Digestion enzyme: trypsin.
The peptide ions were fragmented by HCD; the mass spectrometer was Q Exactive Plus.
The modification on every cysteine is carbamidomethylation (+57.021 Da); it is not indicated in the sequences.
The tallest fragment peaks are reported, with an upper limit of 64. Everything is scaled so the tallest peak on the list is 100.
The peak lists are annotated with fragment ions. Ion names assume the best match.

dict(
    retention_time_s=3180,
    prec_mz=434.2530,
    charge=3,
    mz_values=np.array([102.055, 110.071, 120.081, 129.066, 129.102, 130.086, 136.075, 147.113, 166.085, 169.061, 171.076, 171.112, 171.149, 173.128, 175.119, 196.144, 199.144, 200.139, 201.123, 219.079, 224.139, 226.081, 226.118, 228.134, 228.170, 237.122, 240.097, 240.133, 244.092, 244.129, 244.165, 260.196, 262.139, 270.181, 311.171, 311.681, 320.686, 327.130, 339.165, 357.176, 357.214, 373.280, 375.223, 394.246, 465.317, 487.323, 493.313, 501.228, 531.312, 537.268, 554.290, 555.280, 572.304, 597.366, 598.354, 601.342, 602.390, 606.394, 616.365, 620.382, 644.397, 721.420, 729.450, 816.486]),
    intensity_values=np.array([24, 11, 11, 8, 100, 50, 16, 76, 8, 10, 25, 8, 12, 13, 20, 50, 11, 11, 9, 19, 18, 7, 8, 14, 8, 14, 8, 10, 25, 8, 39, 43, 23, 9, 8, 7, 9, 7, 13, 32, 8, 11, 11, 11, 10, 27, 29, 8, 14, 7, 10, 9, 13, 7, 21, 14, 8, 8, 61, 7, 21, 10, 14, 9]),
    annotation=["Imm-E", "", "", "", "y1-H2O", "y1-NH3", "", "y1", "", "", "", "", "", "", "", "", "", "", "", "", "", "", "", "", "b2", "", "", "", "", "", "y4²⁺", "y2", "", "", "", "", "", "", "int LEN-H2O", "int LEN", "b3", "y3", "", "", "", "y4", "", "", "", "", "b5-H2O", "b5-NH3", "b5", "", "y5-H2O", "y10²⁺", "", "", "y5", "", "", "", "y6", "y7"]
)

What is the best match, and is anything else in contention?
VKEQSLENLIK [almost certain, 99%]

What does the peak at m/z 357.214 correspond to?
The ion b3 accounts for m/z 357.214: the first 3 residues (VKE), charge 1+.